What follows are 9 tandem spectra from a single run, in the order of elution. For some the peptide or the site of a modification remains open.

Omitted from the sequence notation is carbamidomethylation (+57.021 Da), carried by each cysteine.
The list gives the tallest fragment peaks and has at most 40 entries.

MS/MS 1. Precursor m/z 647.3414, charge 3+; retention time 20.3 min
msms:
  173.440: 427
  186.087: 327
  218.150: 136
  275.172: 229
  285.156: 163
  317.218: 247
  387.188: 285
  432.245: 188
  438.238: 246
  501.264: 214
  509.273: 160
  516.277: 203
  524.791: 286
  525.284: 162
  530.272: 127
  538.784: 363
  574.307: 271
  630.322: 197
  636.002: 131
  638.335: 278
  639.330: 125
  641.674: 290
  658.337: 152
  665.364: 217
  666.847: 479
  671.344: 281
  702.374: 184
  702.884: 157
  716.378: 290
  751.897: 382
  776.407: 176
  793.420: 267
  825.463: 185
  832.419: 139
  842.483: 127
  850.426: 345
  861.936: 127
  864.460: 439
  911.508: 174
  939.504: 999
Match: unassigned

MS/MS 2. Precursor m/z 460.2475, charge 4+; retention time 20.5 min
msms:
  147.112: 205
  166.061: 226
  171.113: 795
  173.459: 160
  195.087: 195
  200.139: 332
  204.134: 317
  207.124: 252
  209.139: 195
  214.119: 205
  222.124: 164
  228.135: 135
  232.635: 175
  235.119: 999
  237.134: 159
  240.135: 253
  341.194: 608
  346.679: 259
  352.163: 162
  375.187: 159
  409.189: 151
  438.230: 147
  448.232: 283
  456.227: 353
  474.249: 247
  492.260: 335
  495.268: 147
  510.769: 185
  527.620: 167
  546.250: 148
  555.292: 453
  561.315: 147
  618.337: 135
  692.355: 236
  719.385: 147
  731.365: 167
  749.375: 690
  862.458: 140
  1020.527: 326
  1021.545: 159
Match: [+42.0106]-SKPHVNIGTIGHVDHGK, fairly high
Assignments: y1+ = 147.112 | int(IG) = 171.113 | int(GH) = 195.087 | int(NI-CO) = 200.139 | y2+ = 204.134 | int(PH-CO) = 207.124 | int(HV-CO) = 209.139 | int(VN) = 214.119 | int(NI) = 228.135 | int(PH) = 235.119 | int(HV) = 237.134 | b2-H2O+ = 240.135 | y3+ = 341.194 | y6++ = 346.679 | int(HVD) = 352.163 | y7++ = 375.187 | int(GHVD) = 409.189 | int(PHVN) = 448.232 | y4+ = 456.227 | b4-H2O+ = 474.249 | b4+ = 492.260 | y14+++ = 495.268 | y10++ = 510.769 | y15+++ = 527.620 | y5+ = 555.292 | int(PHVNI) = 561.315 | int(PHVNIG) = 618.337 | y6+ = 692.355 | y7-H2O+ = 731.365 | y7+ = 749.375 | y8+ = 862.458 | y10+ = 1020.527

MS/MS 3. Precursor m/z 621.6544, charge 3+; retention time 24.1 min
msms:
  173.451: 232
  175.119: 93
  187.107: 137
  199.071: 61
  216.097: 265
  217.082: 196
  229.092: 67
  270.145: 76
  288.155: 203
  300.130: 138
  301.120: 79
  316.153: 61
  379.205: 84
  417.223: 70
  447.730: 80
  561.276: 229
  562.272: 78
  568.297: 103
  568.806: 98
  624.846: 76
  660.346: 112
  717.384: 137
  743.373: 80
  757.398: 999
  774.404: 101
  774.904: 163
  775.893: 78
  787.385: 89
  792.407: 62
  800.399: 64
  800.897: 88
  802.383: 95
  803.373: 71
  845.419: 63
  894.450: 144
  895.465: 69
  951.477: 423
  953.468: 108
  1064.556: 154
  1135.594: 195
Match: TNVN[+0.9840]GGAIALGHPVGASGNR, low / TN[+0.9840]VNGGAIALGHPVGASGNR, low
Localization is not certain.
Assignments under the best match: y1+ = 175.119 | b2-NH3+ = 199.071 | b2+ = 216.097 | y8++ = 379.205 | y9++ = 447.730 | y6+ = 561.276 | y12++ = 568.297 | y13++ = 624.846 | y7+ = 660.346 | y16++ = 717.384 | y8+ = 757.398 | y17++ = 774.904 | y9+ = 894.450 | b10-NH3+ = 895.465 | y10+ = 951.477 | y11+ = 1064.556 | y12+ = 1135.594

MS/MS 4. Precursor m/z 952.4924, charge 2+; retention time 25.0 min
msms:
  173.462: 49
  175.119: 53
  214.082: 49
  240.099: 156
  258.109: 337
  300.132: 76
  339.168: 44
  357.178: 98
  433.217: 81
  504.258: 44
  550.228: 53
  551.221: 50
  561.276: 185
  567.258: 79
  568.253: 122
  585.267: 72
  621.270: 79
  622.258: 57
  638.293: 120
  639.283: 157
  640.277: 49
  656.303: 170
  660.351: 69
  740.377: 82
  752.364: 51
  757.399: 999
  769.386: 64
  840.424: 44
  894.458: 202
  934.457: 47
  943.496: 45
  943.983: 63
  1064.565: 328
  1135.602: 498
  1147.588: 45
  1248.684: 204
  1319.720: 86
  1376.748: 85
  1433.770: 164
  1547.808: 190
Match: [+42.0106]-TNVNGGAIALGHPVGASGNR, medium
Assignments: y1+ = 175.119 | b2-H2O+ = 240.099 | b2+ = 258.109 | int(NGGA) = 300.132 | b3-H2O+ = 339.168 | b3+ = 357.178 | y4+ = 433.217 | y5+ = 504.258 | y6+ = 561.276 | b6-H2O+ = 567.258 | b6+ = 585.267 | b7-H2O+ = 638.293 | b7-NH3+ = 639.283 | b7+ = 656.303 | y7+ = 660.351 | y8-NH3+ = 740.377 | b8-NH3+ = 752.364 | y8+ = 757.399 | b8+ = 769.386 | b9+ = 840.424 | y9+ = 894.458 | y10-NH3+ = 934.457 | p-H2O++ = 943.496 | p-NH3++ = 943.983 | y11+ = 1064.565 | y12+ = 1135.602 | b12+ = 1147.588 | y13+ = 1248.684 | y14+ = 1319.720 | y15+ = 1376.748 | y16+ = 1433.770 | y17+ = 1547.808

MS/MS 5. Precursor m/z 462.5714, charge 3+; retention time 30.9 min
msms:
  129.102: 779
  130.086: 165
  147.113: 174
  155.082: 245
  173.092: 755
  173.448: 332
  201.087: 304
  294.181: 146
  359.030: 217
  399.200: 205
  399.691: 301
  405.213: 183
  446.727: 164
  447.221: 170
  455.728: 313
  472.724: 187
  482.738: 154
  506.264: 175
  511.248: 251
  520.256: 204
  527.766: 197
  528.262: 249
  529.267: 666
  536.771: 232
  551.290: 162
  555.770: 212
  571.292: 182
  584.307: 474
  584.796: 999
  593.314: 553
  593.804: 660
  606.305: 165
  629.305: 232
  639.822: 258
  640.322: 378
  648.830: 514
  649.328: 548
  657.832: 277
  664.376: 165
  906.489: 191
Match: AEIKELLEQFK plus a calcium ion in place of two protons (+37.947 Da), site not determined, fairly high
Assignments: y1-H2O+ = 129.102 | y1-NH3+ = 130.086 | y1+ = 147.113 | a2+ = 173.092 | b2+ = 201.087 | y2+ = 294.181 | y3-NH3+ = 405.213 | y7++ = 472.724 | b8++ = 482.738 | y8-H2O++ = 527.766 | y8-NH3++ = 528.262 | y8++ = 536.771 | y4+ = 551.290 | y9-H2O++ = 584.307 | y9-NH3++ = 584.796 | y9++ = 593.314 | y10-H2O++ = 648.830 | y10-NH3++ = 649.328 | y10++ = 657.832 | y5+ = 664.376

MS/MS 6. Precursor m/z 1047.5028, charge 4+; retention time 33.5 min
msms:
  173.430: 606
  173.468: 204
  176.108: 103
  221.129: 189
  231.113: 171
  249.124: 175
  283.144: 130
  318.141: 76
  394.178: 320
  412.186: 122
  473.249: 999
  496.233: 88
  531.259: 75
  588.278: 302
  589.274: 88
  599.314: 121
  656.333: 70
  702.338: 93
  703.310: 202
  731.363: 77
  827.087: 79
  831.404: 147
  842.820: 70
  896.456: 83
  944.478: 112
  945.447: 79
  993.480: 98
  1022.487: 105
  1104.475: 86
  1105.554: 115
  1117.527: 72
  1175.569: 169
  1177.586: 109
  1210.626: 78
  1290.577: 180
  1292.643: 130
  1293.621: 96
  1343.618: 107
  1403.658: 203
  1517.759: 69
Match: FTYFTSEFVSPGHPDKISDQISDAILDACLKDDPNSR picked at isotope +1, fairly high
Assignments: a2+ = 221.129 | b2-H2O+ = 231.113 | b2+ = 249.124 | b3-H2O+ = 394.178 | b3+ = 412.186 | y4+ = 473.249 | y5+ = 588.278 | int(PDKISD) = 656.333 | y12++ = 702.338 | y6+ = 703.310 | y7+ = 831.404 | y8+ = 944.478 | y10+ = 1175.569 | y11+ = 1290.577 | y12+ = 1403.658

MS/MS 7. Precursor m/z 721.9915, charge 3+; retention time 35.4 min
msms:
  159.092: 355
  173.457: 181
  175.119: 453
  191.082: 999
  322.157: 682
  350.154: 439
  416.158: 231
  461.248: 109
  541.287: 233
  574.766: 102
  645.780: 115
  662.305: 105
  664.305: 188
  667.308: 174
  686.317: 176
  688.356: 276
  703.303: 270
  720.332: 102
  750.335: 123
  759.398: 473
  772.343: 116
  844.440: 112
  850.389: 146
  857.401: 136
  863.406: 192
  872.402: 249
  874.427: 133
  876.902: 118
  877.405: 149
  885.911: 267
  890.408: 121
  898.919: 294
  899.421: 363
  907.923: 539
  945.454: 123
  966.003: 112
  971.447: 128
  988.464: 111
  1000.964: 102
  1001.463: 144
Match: YWASLGDVFVNDAFGTAHR plus a calcium ion in place of two protons (+37.947 Da), site not determined, fairly high
Assignments: Imm-W = 159.092 | y1+ = 175.119 | a2+ = 322.157 | b2+ = 350.154 | y5+ = 541.287 | y6+ = 688.356 | y7+ = 759.398 | y14++ = 772.343 | y8-NH3+ = 857.401 | y16-H2O++ = 863.406 | y16++ = 872.402 | y8+ = 874.427 | y17-H2O++ = 898.919 | y17-NH3++ = 899.421 | y17++ = 907.923 | y9-NH3+ = 971.447 | y9+ = 988.464 | y18++ = 1000.964 | y18++ isotope = 1001.463

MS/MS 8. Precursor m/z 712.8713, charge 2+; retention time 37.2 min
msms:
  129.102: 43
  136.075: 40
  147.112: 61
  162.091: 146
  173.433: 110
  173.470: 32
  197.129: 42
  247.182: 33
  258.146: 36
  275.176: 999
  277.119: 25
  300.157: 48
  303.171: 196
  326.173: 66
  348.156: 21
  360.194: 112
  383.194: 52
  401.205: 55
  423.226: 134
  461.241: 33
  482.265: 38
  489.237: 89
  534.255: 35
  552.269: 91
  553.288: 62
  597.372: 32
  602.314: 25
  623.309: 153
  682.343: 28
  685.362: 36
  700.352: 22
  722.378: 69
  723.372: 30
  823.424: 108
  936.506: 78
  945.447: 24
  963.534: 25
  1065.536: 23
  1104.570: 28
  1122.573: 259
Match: [+26.0157]-YLGELTVAEFEK, medium
Assignments: y1-H2O+ = 129.102 | Imm-Y = 136.075 | y1+ = 147.112 | a1+ = 162.091 | y2-H2O+ = 258.146 | a2+ = 275.176 | int(EF) = 277.119 | int(LGE) = 300.157 | b2+ = 303.171 | int(AEF) = 348.156 | b3+ = 360.194 | int(GELT) = 401.205 | y3+ = 423.226 | a4+ = 461.241 | b4+ = 489.237 | y4-H2O+ = 534.255 | y4+ = 552.269 | b5+ = 602.314 | y5+ = 623.309 | b6-H2O+ = 685.362 | y6+ = 722.378 | y7+ = 823.424 | y8+ = 936.506 | y10-H2O+ = 1104.570 | y10+ = 1122.573

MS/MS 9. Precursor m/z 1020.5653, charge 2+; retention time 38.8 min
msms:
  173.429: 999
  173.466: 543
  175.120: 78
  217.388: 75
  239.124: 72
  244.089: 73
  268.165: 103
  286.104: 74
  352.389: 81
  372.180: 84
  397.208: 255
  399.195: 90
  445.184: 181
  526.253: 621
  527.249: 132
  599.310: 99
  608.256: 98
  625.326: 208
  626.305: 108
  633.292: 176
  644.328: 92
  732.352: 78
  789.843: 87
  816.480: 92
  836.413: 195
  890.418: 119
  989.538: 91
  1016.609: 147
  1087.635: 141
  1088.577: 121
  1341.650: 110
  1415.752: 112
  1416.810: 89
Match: [+26.0157]-AGIEEVSQLASLSLNELLK, low
Assignments: b3+ = 268.165 | b4+ = 397.208 | b5+ = 526.253 | b6+ = 625.326 | y7+ = 816.480 | y9+ = 1016.609 | y10+ = 1087.635

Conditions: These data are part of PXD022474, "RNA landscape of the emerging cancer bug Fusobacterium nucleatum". organism=Fusobacterium nucleatum subsp. nucleatum ATCC 23726. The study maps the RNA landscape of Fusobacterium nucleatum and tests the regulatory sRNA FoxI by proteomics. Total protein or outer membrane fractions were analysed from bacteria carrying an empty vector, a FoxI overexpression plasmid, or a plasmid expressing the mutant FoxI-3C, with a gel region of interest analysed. Recorded for this sample: strain: ATCC 23726. The protease here was trypsin. The measurements used Orbitrap Fusion as the mass spectrometer and HCD for fragmentation.